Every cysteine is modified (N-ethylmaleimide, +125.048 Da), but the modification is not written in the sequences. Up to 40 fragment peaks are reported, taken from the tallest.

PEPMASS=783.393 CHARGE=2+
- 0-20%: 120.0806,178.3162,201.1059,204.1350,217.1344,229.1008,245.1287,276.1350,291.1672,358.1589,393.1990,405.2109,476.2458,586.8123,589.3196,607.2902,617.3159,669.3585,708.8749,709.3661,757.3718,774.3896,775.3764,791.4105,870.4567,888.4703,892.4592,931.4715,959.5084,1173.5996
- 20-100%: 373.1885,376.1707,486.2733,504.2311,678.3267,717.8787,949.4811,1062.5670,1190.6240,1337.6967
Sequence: MPFQLGTIAMANSGK
Chance of being right: 0.99
Share of listed intensity explained: 97%
Bond coverage: 13 of 14
Residues the ladder does not order: G14-K15
Matched peaks:
ion	m/z
y10	949.4811
y11	1062.5670
y14²⁺	717.8787
y7	678.3267
PFQ internal	373.1885
b4	504.2311
y13	1337.6967
b3	376.1707
y12	1190.6240
PFQL internal	486.2733
parent-H2O²⁺	774.3896
b5	617.3159
y5	476.2458
y9	892.4592
y8	791.4105
y6	607.2902
y12-NH3	1173.5996
a2	201.1059
Imm-F	120.0806
y14-NH3²⁺	709.3661
y4	405.2109
y3	291.1672
y14-H2O²⁺	708.8749
FQ internal	276.1350
PF-CO internal	217.1344
a5	589.3196
b8-H2O	870.4567
b2	229.1008
PF internal	245.1287
b9	959.5084
b8	888.4703
y12-H2O²⁺	586.8123
b7	775.3764
y2	204.1350
b3-H2O	358.1589
b7-H2O	757.3718
y10-H2O	931.4715

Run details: Organisms in this study: Yarrowia lipolytica and Rhodotorula toruloides. Sample details: strain: IFO0880; material: cells; method: label-free data-dependent acquisition, Orbitrap Fusion Lumos. The digest was prepared with trypsin. The peptide ions were fragmented by HCD.